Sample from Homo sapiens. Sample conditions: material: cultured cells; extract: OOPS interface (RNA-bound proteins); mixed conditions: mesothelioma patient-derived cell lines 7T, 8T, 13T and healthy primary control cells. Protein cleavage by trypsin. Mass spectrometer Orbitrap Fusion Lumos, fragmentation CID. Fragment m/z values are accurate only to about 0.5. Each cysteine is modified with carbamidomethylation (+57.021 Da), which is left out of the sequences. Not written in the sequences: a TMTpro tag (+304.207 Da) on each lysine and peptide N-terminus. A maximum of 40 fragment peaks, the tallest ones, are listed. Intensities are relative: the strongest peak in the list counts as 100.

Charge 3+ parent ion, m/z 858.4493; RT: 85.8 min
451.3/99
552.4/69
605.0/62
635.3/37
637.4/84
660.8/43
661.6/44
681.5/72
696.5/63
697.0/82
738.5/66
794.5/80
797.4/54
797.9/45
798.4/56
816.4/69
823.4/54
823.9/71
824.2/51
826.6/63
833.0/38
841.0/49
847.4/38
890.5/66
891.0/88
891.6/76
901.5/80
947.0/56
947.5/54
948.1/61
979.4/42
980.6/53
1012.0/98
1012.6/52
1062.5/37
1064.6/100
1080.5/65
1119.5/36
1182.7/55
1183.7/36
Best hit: YMLTHQELASDGEIETK
Assignment confidence: 90%
Molecular formula: C100[13C]14H183N23[15N]4O37S | Theoretical neutral mass: 2572.3340 Da | Precursor error: -3.1 ppm | Matched intensity: 31% | Backbone bonds with an ion: 7 of 16 | Source protein: Kinesin-like protein KIF23 (KIF23, Q02241) | Residues: 858-874 | Organism: Homo sapiens | Observed mass: 2572.326 Da | Order not shown by the fragments: Y1-L8, S10-D11, G12-E13
Assigned peaks: 451.3 y1, 552.4 y2, 660.8 b8^2, 681.5 y3, 696.5 b9^2, 794.5 y4, 797.4 b11^2, 890.5 b13^2, 947.0 b14^2, 980.6 y6, 1182.7 y8, 1183.7 y8+i